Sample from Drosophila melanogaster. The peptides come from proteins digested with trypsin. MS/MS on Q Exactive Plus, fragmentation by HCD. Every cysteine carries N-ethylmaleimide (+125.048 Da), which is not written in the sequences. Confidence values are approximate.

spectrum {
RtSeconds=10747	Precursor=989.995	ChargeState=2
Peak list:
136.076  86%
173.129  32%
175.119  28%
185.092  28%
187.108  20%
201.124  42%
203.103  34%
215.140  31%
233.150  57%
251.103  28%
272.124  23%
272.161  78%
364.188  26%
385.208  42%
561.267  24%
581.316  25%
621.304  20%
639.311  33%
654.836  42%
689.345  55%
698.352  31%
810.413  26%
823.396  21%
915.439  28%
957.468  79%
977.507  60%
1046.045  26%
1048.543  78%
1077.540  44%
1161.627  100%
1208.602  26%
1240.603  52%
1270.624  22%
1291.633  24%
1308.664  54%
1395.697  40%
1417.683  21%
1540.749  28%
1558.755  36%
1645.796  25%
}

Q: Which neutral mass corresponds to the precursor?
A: 1977.975 Da; that is (m/z − 1.00728) times 2.

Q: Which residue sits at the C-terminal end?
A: Leucine or isoleucine (L/I).

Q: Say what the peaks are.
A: 233.15 = y2 +TI, 639.31 = b6, 977.51 = b9 +PQI, 1048.54 = b10 +A, 1161.63 = b11 +L, 581.32 = b11²⁺, 1308.66 = b12 +M[Oxidation], 654.84 = b12²⁺, 1395.70 = b13 +S, 698.35 = b13²⁺, 1558.76 = b14 +Y, 1645.80 = b15 +S, 823.40 = b15²⁺, 215.14 = y2-H2O, 621.30 = b6-H2O, 1291.63 = b12-NH3, 689.35 = b13-H2O²⁺, 1540.75 = b14-H2O, 915.44 = b17-H2O²⁺, 187.11 = a2, 173.13 = int SL-CO, 185.09 = int TT-H2O, 201.12 = int SL, 203.10 = int TT, 251.10 = int SY, 136.08 = imm. Y

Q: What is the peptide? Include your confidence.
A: {"DVSLSHPQIALM[Oxidation]SYSTTI": 0.99}